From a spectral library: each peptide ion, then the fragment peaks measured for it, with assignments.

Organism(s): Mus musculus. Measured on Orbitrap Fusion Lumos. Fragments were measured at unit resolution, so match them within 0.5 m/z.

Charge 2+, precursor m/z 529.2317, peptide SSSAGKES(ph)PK
129.07	82	y(1)-H2O
130.07	27	?
147.11	90	y(1) or a(2)
157.08	24	b(2)-H2O
169.08	42	?
175.10	54	b(2)
226.14	51	y(2)-H2O
234.12	24	a(3)
244.19	100	y(2)
245.14	21	?
263.81	20	?
313.21	23	y(3)-H3PO4
314.22	40	?
315.17	25	?
318.85	22	?
328.20	27	?
331.16	21	?
348.07	28	?
349.96	25	?
378.55	21	?
382.35	55	?
384.24	33	?
387.28	22	?
391.35	43	?
393.00	67	?
393.87	28	?
395.09	32	?
398.39	25	?
401.30	80	?
407.99	27	?
409.20	25	?
410.15	47	?
410.95	36	?
416.46	37	?
420.20	21	?
422.03	34	?
422.84	65	?
424.16	33	?
425.26	22	?
429.05	22	?
431.08	83	?
431.76	69	?
432.81	24	?
436.75	29	?
440.10	26	?
440.97	34	?
442.36	63	y(8)^2 or y(4)-H3PO4
446.21	21	?
450.06	45	?
455.29	30	?
463.21	41	?
471.35	32	?
474.25	21	?
479.61	20	?
480.36	79	prec-H3PO4^2
481.28	22	?
512.25	20	?
627.29	70	y(6)-H3PO4
655.33	22	?
698.33	40	y(7)-H3PO4
707.20	24	?
725.25	34	y(6)
785.35	52	y(8)-H3PO4
796.33	22	y(7) or b(8)-H2O
Probability: 99%